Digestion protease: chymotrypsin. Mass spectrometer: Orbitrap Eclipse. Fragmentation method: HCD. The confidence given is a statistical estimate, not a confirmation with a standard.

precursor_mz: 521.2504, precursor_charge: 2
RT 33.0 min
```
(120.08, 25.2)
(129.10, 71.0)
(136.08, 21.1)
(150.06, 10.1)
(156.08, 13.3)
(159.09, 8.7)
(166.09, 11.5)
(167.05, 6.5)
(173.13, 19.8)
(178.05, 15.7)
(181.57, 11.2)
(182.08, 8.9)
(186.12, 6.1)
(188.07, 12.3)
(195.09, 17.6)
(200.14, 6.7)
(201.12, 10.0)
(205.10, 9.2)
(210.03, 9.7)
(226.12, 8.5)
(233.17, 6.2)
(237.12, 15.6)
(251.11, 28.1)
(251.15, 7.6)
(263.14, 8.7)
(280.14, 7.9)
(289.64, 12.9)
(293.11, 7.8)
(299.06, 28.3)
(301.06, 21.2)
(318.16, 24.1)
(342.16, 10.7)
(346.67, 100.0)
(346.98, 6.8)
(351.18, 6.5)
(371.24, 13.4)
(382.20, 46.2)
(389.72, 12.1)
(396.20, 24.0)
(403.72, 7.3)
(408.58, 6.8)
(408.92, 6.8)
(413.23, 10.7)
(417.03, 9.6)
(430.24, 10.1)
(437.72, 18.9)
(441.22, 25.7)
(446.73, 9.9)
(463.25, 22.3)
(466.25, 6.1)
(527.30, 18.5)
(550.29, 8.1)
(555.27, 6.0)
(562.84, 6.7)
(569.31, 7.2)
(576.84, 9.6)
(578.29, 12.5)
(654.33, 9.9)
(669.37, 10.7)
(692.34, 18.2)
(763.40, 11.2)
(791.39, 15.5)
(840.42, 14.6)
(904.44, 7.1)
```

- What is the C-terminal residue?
  M, that is, methionine.

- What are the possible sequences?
  HGFVHGGVTM
Confidence: 99%

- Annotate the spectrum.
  {"150.06": "y1", "251.11": "y2", "904.44": "y9", "195.09": "b2", "342.16": "b3", "441.22": "b4", "578.29": "b5", "289.64": "b5 2+", "318.16": "b6 2+", "692.34": "b7", "346.67": "b7 2+", "791.39": "b8", "396.20": "b8 2+", "446.73": "b9 2+", "437.72": "b9-H2O 2+", "413.23": "a4", "550.29": "a5", "763.40": "a8", "351.18": "int VHGG", "120.08": "imm. F"}